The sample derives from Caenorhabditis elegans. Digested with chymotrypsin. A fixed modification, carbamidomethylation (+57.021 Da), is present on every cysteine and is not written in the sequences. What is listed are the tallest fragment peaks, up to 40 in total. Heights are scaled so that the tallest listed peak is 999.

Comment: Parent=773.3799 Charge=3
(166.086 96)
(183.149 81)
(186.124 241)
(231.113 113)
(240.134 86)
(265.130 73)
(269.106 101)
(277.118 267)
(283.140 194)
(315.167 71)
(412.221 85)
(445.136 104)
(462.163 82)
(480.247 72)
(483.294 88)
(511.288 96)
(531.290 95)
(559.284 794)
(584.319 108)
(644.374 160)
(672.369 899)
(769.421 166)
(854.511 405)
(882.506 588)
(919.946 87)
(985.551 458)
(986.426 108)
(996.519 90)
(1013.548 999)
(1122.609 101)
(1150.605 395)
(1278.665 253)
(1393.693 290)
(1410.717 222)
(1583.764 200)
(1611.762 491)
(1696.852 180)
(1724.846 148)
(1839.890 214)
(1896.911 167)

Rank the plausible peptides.
RSVSELPIMHQDW[Dioxidation]LNGKEF
Assignment confidence: 85%
Close rivals: anything else (15%)

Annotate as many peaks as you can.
{"1013.548": "b9", "672.369": "b6", "559.284": "b5", "882.506": "b8", "1611.762": "b13", "985.551": "a9", "854.511": "a8", "1150.605": "b10", "1393.693": "b12", "277.118": "y2-H2O", "1278.665": "b11", "186.124": "GK internal", "1583.764": "a13", "1696.852": "a14", "769.421": "b7", "644.374": "a6", "1724.846": "b14", "1122.609": "a10", "269.106": "MH internal", "166.086": "y1", "531.290": "a5", "996.519": "b9-NH3", "919.946": "b15(2+)", "462.163": "QDW[Dioxidation] internal", "480.247": "y4", "315.167": "GKE internal"}

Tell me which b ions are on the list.
b5, b6, b7, b8, b9, b10, b11, b12, b13, b14 and b15.

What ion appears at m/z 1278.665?
The ion at m/z 1278.665 is b11, corresponding to the first 11 residues (RSVSELPIMHQ), charge 1+.

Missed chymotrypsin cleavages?
Uncut after L14; total 1.

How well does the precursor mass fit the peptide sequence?
The m/z calculates to 773.3793, so the error is +0.8 ppm.